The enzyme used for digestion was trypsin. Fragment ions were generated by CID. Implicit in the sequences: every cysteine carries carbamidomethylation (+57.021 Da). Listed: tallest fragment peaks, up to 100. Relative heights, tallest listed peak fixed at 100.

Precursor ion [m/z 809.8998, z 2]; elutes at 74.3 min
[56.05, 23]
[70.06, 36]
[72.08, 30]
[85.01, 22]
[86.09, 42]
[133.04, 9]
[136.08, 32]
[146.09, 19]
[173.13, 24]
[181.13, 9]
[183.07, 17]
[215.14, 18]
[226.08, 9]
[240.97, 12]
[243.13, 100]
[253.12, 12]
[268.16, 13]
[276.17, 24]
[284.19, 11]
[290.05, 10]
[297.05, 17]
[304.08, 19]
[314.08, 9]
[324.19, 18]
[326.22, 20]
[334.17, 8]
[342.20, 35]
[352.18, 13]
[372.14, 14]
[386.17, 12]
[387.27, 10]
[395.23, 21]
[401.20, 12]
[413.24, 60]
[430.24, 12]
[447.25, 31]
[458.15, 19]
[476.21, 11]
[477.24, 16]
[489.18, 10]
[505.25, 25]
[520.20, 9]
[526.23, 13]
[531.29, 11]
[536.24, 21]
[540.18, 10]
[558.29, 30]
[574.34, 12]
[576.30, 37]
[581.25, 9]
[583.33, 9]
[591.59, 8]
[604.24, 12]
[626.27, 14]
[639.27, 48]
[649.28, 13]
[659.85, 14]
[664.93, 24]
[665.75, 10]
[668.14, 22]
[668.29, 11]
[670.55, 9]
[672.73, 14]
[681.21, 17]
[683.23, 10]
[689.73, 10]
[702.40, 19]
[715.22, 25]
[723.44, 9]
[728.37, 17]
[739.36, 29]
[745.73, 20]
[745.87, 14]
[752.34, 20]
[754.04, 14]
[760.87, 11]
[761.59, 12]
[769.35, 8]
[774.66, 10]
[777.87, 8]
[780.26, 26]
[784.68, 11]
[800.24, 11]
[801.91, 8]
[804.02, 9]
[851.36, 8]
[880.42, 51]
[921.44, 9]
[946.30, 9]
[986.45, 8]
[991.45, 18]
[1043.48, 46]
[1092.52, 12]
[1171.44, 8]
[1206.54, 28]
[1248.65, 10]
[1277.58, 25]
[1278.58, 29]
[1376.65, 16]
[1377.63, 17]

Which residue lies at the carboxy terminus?
Arginine, i.e. R.

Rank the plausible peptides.
ELVAYYAGLYDDAR
Confidence: fairly high

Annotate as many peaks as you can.
476.21	y4
639.27	y5
880.42	y8
1043.48	y9
1206.54	y10
1277.58	y11
1376.65	y12
243.13	b2
342.20	b3
413.24	b4
576.30	b5
324.19	b3-18
395.23	b4-18
558.29	b5-18
215.14	a2
284.19	internal LVA
72.08	imm. V
86.09	imm. L/I
136.08	imm. Y
1278.58	y11 iso1

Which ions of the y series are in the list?
y4, y5, y8, y9, y10, y11 and y12.